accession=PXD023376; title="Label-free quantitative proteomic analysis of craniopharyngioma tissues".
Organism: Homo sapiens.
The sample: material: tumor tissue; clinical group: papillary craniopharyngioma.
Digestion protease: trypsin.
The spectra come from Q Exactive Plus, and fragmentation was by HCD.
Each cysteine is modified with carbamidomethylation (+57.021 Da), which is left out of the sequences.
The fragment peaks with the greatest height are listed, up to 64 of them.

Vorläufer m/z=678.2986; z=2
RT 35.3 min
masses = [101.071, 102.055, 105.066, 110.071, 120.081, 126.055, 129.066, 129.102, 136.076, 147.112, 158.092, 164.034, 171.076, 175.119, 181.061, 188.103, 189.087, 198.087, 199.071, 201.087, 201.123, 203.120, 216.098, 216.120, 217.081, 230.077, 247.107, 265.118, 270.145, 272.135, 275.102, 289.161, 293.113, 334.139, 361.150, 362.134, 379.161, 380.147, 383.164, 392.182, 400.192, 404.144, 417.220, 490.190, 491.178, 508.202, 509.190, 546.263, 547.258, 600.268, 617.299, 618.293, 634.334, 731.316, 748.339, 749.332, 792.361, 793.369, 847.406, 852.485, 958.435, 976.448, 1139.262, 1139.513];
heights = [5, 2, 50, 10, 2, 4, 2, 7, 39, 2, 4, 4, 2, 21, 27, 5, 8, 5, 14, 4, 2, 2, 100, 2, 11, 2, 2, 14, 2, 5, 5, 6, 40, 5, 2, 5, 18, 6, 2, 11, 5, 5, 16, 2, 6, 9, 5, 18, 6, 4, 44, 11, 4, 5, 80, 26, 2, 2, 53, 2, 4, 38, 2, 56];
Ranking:
1. SQYEVMAEQNR isolated at M+1	0.90
Mods: none; Calculated monoisotopic mass: 1353.5983 Da; Bond coverage: 9 of 10
Ions assigned:
101.071,imm(Q)
102.055,imm(E)
136.076,imm(Y)
158.092,y_1-NH3
175.119,y_1
188.103,a_2
198.087,b_2-H2O
199.071,b_2-NH3
201.087,internal AE
216.098,b_2
265.118,internal YE-CO
272.135,y_2-NH3
275.102,internal YE-H2O
289.161,y_2
293.113,internal YE
361.150,b_3-H2O
362.134,b_3-NH3
379.161,b_3
392.182,internal YEV
400.192,y_3-NH3
417.220,y_3
490.190,b_4-H2O
491.178,b_4-NH3
508.202,b_4
546.263,y_4
600.268,y_5-NH3
617.299,y_5
731.316,y_6-NH3
748.339,y_6
847.406,y_7
958.435,y_8-H2O
976.448,y_8
1139.513,y_9